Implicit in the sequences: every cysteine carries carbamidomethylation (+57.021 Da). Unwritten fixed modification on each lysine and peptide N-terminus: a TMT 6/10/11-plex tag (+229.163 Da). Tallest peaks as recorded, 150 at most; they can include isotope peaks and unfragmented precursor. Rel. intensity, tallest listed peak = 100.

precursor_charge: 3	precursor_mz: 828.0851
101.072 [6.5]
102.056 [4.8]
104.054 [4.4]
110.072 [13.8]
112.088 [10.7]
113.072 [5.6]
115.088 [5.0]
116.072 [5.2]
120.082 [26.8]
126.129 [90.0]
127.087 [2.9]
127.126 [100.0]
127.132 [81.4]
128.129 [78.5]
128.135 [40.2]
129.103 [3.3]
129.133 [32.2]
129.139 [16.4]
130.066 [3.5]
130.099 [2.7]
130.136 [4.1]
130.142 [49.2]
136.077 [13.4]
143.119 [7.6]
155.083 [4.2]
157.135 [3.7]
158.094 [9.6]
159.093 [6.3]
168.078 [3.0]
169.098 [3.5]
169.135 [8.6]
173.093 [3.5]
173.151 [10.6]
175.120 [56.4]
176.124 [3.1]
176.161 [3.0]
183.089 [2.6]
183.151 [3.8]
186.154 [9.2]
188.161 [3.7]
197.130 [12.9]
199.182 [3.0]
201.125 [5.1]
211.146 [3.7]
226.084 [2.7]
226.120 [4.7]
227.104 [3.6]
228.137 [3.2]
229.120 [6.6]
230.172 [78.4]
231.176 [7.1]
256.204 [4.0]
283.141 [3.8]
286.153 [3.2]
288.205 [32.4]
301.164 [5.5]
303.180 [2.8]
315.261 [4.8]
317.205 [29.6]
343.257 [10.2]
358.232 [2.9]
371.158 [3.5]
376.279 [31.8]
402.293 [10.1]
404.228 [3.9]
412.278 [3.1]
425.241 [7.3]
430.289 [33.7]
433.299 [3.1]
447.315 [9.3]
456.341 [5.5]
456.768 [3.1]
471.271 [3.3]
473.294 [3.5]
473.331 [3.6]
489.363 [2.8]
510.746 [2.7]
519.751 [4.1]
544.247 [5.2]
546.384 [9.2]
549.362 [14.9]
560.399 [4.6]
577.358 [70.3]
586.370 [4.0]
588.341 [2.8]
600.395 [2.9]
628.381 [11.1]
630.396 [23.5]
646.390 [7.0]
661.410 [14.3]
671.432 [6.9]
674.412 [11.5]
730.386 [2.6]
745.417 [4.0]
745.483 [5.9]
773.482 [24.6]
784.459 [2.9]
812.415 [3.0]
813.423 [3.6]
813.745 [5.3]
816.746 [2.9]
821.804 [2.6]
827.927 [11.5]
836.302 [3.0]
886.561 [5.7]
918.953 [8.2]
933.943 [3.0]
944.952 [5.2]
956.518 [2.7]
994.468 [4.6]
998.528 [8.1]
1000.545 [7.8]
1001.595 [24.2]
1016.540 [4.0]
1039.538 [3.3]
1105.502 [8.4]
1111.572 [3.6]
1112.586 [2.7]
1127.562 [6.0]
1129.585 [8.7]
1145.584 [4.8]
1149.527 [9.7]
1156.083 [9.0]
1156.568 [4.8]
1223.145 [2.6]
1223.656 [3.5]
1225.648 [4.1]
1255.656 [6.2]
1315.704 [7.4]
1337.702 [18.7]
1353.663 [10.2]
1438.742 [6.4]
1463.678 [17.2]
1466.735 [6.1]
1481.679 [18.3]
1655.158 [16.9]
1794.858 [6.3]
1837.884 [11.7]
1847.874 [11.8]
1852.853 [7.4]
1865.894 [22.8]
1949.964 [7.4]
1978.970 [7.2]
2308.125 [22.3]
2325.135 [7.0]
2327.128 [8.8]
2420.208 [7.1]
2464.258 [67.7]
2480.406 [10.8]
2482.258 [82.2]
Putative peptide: SLFPVIDAAGDEPSADLLTQR plus a potassium ion in place of a proton (+37.956 Da), site not determined (confidence 0.45) / SIFPVIDAAGDEPSADLLTQR, carrying a potassium ion in place of a proton (+37.956 Da) at an undetermined site (confidence 0.45)
Annotation under the best match:
| m/z | ion |
|---|---|
| 175.120 | y1 +R |
| 303.180 | y2 +Q |
| 404.228 | y3 +T |
| 630.396 | y5 +LL |
| 745.417 | y6 +D |
| 1000.545 | y9 +PSA |
| 1129.585 | y10 +E |
| 1481.679 | y14 |
| 317.205 | b1 +S |
| 430.289 | b2 +L |
| 577.358 | b3 +F |
| 674.412 | b4 +P |
| 773.482 | b5 +V |
| 886.561 | b6 +I |
| 1001.595 | b7 +D |
| 1353.663 | b11 |
| 1852.853 | b16 |
| 2308.125 | b20 |
| 158.094 | y1-NH3 |
| 286.153 | y2-NH3 |
| 1111.572 | y10-H2O |
| 1463.678 | y14-H2O |
| 944.952 | y18-NH3++ |
| 412.278 | b2-H2O |
| 402.293 | a2 |
| 549.362 | a3 |
| 745.483 | a5 |
| 2482.258 | parent |
| 371.158 | internal PSAD |
| 425.241 | internal PVID |
| 101.072 | immonium Q |
| 102.056 | immonium E |
| 112.088 | immonium R-NH3 |
| 120.082 | immonium F |
| 230.172 | tag ion |
| 126.129 | reporter |
| 127.126 | reporter |
| 127.132 | reporter |
| 128.129 | reporter |
| 128.135 | reporter |
| 129.133 | reporter |
| 129.139 | reporter |
| 130.136 | reporter |
| 130.142 | reporter |
| 176.124 | y1 13C |
| 231.176 | tag ion 13C |

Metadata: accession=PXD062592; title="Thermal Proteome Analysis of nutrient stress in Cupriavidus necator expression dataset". Organism(s): Cupriavidus necator H16. Digestion: trypsin. MS instrument: Q Exactive. These are deconvoluted peaks, so an ion of higher charge, the precursor included, can appear at its 1+ m/z.